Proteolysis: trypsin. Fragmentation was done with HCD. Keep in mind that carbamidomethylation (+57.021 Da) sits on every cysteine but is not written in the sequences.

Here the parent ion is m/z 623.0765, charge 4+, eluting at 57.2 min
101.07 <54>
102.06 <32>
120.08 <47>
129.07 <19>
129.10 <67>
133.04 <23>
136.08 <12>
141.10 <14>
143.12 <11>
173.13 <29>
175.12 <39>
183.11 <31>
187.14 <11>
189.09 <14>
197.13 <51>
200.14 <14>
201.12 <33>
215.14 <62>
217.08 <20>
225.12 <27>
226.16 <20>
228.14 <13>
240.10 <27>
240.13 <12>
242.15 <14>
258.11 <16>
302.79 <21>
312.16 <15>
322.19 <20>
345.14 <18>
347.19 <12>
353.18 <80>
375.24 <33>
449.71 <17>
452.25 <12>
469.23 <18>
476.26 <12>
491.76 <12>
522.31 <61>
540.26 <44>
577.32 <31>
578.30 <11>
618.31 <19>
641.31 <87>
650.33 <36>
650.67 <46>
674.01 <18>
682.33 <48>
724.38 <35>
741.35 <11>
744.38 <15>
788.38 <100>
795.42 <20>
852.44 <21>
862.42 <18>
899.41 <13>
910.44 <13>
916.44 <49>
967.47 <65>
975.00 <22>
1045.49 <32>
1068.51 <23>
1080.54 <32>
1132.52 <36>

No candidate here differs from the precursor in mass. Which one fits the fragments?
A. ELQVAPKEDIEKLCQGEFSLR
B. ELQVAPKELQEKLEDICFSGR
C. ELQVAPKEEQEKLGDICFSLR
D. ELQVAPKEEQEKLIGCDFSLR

Answer: C

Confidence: very strong, 99%
Ion assignments: {"101.07": "immonium Q", "102.06": "a1", "120.08": "immonium F", "133.04": "immonium C(cam)", "173.13": "int. SL-28", "175.12": "y1", "183.11": "int. SL-18", "200.14": "int. QV-28", "201.12": "int. SL", "215.14": "a2", "225.12": "b2-18", "226.16": "int. PK", "228.14": "int. QV", "240.10": "int. EQ-18", "242.15": "int. LQ", "258.11": "int. EQ", "353.18": "b3-18", "375.24": "y3", "452.25": "b4-18", "522.31": "y4", "641.31": "b11^2", "650.33": "y16^3", "650.67": "y16^3 iso1", "674.01": "y17^3", "682.33": "y5", "724.38": "y12-18^2", "795.42": "y6", "862.42": "y14^2", "910.44": "y7", "967.47": "y8", "975.00": "y16^2", "1080.54": "y9"}